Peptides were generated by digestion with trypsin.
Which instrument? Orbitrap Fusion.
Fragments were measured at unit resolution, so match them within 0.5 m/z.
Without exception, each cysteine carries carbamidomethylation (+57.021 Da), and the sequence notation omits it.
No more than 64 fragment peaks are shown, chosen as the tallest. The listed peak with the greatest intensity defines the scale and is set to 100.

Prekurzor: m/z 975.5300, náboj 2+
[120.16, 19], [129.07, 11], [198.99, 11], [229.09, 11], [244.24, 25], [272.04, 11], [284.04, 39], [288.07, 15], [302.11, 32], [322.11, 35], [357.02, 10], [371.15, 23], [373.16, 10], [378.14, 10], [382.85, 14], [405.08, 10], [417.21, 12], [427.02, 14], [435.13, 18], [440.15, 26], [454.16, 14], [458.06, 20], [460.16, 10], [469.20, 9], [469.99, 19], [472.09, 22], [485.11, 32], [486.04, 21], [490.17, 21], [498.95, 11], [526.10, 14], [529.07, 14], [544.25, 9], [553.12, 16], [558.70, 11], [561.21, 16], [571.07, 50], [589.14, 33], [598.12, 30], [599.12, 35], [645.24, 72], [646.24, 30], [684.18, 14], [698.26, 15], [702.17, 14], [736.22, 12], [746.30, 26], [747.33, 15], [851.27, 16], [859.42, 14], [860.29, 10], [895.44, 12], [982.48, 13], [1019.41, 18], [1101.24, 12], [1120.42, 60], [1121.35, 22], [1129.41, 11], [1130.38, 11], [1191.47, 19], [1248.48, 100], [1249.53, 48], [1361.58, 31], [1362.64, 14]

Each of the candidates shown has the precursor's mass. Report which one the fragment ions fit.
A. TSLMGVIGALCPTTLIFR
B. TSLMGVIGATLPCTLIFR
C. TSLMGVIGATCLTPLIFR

TSLMGVIGATCLTPLIFR (C). Matching b and y ions: 11 for A, 12 for B and 15 for C.

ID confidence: 99%
Annotation: 120.16 immonium F; 284.04 b3-H2O; 302.11 b3; 322.11 y2; 405.08 a4; 417.21 y3-H2O; 435.13 y3; 472.09 b5-H2O; 490.17 b5; 561.21 a6; 571.07 b6-H2O; 589.14 b6; 645.24 y5; 646.24 y5 M+1; 684.18 b7-H2O; 702.17 b7; 746.30 y6; 747.33 y6 M+1; 859.42 y7; 860.29 y7 M+1; 1019.41 y8; 1120.42 y9; 1121.35 y9 M+1; 1191.47 y10; 1248.48 y11; 1249.53 y11 M+1; 1361.58 y12; 1362.64 y12 M+1